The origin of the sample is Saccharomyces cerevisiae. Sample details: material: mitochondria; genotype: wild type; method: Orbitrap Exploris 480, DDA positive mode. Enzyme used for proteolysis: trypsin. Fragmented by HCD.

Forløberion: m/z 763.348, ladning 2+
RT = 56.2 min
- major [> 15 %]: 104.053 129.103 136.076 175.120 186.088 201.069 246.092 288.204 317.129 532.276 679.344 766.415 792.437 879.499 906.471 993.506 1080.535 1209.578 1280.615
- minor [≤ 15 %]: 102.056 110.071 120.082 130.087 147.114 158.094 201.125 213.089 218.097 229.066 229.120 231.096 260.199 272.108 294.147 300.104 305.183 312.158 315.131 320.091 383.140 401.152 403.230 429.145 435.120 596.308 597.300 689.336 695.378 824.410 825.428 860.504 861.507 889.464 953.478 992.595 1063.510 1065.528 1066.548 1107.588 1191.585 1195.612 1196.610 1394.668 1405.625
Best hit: MNAESSNIFEDIR (fairly high, 90%)
Elemental formula: C63H100N18O24S
Share of listed intensity explained: 68%
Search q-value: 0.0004
Protein match: Mitochondrial translation factor 2 (MTF2, P10849)
Residues: 254-266
Measured neutral mass: 1524.681 Da
Order not fixed by the main ion series: N7-I8
Fragment assignments:
- y2, 288.204
- y9, 1080.535
- b2, 246.092
- imm(M), 104.053
- y5, 679.344
- y10, 1209.578
- y8, 993.506
- y11, 1280.615
- b3, 317.129
- y7, 906.471
- y1, 175.120
- int NA, 186.088
- y4, 532.276
- b2-NH3, 229.066
- imm(F), 120.082
- y1-NH3, 158.094
- imm(E), 102.056
- y3, 403.230
- y9-NH3, 1063.510
- y12, 1394.668
- int DI, 229.120
- int NAE, 315.131
- b3-NH3, 300.104
- int DI-CO, 201.125
- a2, 218.097
- b4-NH3, 429.145